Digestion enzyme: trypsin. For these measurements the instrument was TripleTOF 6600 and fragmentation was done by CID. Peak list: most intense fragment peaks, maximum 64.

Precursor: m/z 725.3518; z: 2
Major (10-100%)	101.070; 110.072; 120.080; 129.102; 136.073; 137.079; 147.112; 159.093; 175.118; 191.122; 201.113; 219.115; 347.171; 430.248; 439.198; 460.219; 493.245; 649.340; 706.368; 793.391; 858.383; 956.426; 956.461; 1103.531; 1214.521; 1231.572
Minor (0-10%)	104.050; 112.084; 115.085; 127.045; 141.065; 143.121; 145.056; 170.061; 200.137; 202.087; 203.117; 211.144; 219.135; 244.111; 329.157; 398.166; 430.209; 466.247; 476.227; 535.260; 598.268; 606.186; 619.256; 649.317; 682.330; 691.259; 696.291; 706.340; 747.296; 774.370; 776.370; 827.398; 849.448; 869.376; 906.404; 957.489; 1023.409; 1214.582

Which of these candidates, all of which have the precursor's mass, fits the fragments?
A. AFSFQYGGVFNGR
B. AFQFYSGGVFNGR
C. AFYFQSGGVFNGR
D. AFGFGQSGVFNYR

Result: B, AFQFYSGGVFNGR. Matched ions (b and y): 7 for A, 11 for B, 8 for C and 3 for D.

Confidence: 99%
Annotation:
101.07  immonium Q
120.08  immonium F
136.07  immonium Y
175.12  y1+
219.12  b2+
329.16  b3-H2O+
347.17  b3+
439.20  int QFY
476.23  b4-H2O+
493.25  y4+
649.34  y6+
706.37  y7+
776.37  y8-NH3+
793.39  y8+
858.38  b8+
956.46  y9+
1103.53  y10+
1214.58  y11-NH3+
1231.57  y11+